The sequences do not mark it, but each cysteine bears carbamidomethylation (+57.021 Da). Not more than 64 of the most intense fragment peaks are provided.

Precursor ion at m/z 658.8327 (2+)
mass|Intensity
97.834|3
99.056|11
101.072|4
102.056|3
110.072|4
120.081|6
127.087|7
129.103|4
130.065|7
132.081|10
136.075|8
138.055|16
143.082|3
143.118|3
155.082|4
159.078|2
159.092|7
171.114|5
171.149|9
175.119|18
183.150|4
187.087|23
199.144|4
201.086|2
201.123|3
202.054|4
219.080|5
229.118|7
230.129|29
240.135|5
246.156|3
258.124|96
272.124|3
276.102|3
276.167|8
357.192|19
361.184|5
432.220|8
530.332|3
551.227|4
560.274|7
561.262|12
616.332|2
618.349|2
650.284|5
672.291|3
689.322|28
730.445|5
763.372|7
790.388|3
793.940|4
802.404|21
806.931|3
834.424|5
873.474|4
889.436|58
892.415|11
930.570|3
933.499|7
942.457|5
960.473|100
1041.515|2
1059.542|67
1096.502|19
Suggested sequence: AWVASLQEAGER
Estimated confidence: 99%
Other candidates: none close
Modified residues: none | Calculated mass: 1315.6521 Da | Error: -0.9 ppm | Share of listed intensity explained: 66% | Cleavages seen: 9 of 11 | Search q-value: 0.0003
Interpreted peaks:
y9: 960.473
b2: 258.124
y10: 1059.542
y8: 889.436
a2: 230.129
y6: 689.322
y7: 802.404
b3: 357.192
y1: 175.119
y5: 561.262
y4: 432.220
imm. W: 159.092
y9-H2O: 942.457
y3: 361.184
int(VA): 171.114
imm. Q: 101.072
int(VA-CO): 143.118
y6-NH3: 672.291
imm. E: 102.056
int(SL): 201.123
int(EA): 201.086
int(AS): 159.078

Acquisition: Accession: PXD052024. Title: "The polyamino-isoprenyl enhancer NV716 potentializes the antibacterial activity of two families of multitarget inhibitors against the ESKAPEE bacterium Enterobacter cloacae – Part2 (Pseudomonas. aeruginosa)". Taxon: Pseudomonas aeruginosa BWHPSA046. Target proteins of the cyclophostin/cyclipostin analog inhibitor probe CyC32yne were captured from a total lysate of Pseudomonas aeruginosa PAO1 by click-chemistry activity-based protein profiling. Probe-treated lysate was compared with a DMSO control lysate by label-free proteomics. Lysate (1 mg/mL) incubated with CyC32yne 200 µM or DMSO overnight; click reaction with desthiobiotin-PEG3-azide; acetone precipitation; streptavidin enrichment; in-gel trypsin digestion; nanoLC-MS/MS on Q Exactive Plus (HCD). Sample details: strain: PAO1; material: total cell lysate; extract: streptavidin enrichment of desthiobiotin-clicked proteins. The digest was prepared with trypsin. Analysis was carried out on Q Exactive Plus. Charge deconvolution was applied to those fragments whose charge was readable.